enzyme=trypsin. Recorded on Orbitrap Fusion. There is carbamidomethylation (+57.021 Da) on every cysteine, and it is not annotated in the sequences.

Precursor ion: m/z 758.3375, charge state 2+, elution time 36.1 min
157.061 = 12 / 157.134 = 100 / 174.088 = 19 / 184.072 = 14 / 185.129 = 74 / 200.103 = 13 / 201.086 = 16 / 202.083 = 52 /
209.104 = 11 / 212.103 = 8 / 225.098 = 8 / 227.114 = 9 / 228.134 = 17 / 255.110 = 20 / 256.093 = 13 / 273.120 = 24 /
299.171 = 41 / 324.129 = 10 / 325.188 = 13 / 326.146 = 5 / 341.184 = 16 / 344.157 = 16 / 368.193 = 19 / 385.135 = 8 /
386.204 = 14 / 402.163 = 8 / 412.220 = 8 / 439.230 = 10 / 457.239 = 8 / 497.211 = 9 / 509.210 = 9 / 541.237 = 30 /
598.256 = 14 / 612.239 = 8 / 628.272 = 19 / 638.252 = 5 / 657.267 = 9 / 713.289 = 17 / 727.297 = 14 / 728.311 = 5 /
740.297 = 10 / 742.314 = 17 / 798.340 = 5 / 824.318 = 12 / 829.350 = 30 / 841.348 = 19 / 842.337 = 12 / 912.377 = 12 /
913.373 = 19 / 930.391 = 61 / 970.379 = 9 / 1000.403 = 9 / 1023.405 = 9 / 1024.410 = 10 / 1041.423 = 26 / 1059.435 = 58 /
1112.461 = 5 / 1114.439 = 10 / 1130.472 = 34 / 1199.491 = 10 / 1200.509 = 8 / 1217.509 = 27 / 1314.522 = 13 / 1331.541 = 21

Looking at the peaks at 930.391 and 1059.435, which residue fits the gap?
The spacing comes out at 129.044. That corresponds to glutamate (E), residue mass 129.043.

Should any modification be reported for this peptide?
No reportable modification.

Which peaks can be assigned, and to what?
541.237 = y5 | 628.272 = y6 | 742.314 = y7 | 829.350 = y8 | 930.391 = y9 | 1059.435 = y10 | 1130.472 = y11 | 1217.509 = y12 | 1331.541 = y13 | 185.129 = b2 | 299.171 = b3 | 386.204 = b4 | 457.239 = b5 | 200.103 = y2-H2O | 201.086 = y2-NH3 | 912.377 = y9-H2O | 913.373 = y9-NH3 | 1041.423 = y10-H2O | 1112.461 = y11-H2O | 1199.491 = y12-H2O | 1314.522 = y13-NH3 | 657.267 = y13-H2O++ | 368.193 = b4-H2O | 439.230 = b5-H2O | 157.134 = a2 | 174.088 = int. NS-CO | 184.072 = int. NS-H2O | 202.083 = int. NS | 209.104 = int. HA | 225.098 = int. SH | 228.134 = int. LN | 255.110 = int. NSA-H2O | 273.120 = int. NSA | 324.129 = int. HAD | 402.163 = int. NSAE

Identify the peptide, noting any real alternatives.
ALNSAETSNSHADQA 99%

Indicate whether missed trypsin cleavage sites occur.
Count: 0.

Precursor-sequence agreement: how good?
m/z calculated: 758.3371. Resulting error: +0.5 ppm.

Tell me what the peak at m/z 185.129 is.
m/z 185.129 corresponds to b2, i.e. the first 2 residues (AL), charge 1+.